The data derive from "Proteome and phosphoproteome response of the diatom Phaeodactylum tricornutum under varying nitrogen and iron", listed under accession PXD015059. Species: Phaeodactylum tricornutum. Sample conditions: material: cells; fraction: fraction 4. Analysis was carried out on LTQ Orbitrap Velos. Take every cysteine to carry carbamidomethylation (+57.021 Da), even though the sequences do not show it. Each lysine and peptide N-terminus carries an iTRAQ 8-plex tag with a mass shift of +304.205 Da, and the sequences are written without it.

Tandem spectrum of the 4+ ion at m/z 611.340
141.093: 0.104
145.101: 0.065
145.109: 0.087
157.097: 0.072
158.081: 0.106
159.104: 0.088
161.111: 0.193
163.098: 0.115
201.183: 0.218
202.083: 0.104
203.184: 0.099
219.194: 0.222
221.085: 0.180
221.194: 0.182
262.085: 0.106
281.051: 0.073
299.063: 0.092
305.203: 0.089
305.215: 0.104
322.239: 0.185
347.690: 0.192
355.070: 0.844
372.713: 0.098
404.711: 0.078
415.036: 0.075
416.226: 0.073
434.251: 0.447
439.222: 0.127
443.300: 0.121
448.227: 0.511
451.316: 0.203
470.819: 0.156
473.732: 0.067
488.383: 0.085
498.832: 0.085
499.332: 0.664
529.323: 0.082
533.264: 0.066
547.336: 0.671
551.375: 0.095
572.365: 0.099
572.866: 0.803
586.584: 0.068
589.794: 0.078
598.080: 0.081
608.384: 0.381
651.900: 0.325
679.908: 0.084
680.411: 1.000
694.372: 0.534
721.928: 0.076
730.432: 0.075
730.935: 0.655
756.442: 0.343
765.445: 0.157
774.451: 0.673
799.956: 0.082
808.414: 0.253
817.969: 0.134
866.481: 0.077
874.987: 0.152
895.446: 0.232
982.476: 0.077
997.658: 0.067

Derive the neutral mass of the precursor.
That works out to 2441.331 Da: (m/z − 1.00728) × 4.

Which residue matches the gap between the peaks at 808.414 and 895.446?
Subtraction gives 87.032, which matches the residue mass of serine (S) (87.032).

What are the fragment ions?
| m/z | ion |
|---|---|
| 202.083 | NS internal |
| 262.085 | M[Oxidation]N internal |
| 305.215 | tag ion |
| 434.251 | b1 |
| 451.316 | y1 |
| 470.819 | y3 2+ |
| 499.332 | y4 2+ |
| 529.323 | b2-H2O |
| 547.336 | b2 |
| 572.866 | y5 2+ |
| 608.384 | y6 2+ |
| 651.900 | y7 2+ |
| 680.411 | y8 2+ |
| 694.372 | b3 |
| 721.928 | y9-H2O 2+ |
| 730.935 | y9 2+ |
| 765.445 | y10-H2O 2+ |
| 774.451 | y10 2+ |
| 808.414 | b4 |
| 817.969 | y11 2+ |
| 866.481 | y12-NH3 2+ |
| 874.987 | y12 2+ |
| 895.446 | b5 |
| 982.476 | b6 |
| 997.658 | y4 |

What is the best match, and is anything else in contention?
EIM[Oxidation]NSSTGSAFGGKK - confident, 99%

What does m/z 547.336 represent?
What appears at m/z 547.336 is b2, namely the first 2 residues (EI), charge 1+.

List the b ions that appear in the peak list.
b1, b2, b3, b4, b5 and b6.

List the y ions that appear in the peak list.
y1, y3, y4, y5, y6, y7, y8, y9, y10, y11 and y12.